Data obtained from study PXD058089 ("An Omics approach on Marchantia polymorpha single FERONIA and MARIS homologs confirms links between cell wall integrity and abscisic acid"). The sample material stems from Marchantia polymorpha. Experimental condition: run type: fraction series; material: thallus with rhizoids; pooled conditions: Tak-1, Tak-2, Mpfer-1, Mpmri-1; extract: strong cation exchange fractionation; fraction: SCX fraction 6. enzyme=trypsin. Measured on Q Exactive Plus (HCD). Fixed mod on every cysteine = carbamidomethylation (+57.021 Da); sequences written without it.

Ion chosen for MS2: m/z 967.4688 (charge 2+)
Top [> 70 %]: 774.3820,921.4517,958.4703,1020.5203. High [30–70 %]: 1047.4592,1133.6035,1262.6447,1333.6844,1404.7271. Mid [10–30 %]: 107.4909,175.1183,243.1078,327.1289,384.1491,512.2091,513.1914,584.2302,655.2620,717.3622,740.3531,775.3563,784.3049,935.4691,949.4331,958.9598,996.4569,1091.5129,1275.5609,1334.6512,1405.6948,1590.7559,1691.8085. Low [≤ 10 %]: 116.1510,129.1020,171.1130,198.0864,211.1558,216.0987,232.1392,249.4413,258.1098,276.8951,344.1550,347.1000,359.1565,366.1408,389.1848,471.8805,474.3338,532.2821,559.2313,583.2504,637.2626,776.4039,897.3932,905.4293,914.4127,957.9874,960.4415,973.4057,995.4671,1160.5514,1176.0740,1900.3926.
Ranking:
- QNTGEAAEIVFGGQTQAGR - 0.99
Modified residues: none | Calculated monoisotopic mass: 1932.9290 Da | Mass error: -3.1 ppm | Matched intensity: 71% | Bonds covered: 13 of 18 | Observed mass: 1932.923 Da | Stretches of unproven order: Q1-N2, G4-E5, G13-Q14, T15-A17
Fragment assignments: 1020.5203 (y_10); 958.4703 (prec-H2O++); 921.4517 (y_9); 774.3820 (y_8); 1133.6035 (y_11); 1262.6447 (y_12); 1333.6844 (y_13); 1404.7271 (y_14); 584.2302 (b_6-NH3); 958.9598 (prec-NH3++); 655.2620 (b_7-NH3); 243.1078 (b_2); 784.3049 (b_8-NH3); 513.1914 (b_5-NH3); 175.1183 (y_1); 717.3622 (y_7); 384.1491 (b_4-NH3); 512.2091 (b_5-H2O); 327.1289 (b_3-NH3); 996.4569 (b_10-NH3); 914.4127 (b_9); 359.1565 (internal TGEA); 897.3932 (b_9-NH3); 1160.5514 (b_11); 258.1098 (internal GEA); 232.1392 (y_2); 344.1550 (b_3); 583.2504 (b_6-H2O); 198.0864 (internal NT-H2O); 995.4671 (b_10-H2O); 532.2821 (y_5); 216.0987 (internal NT)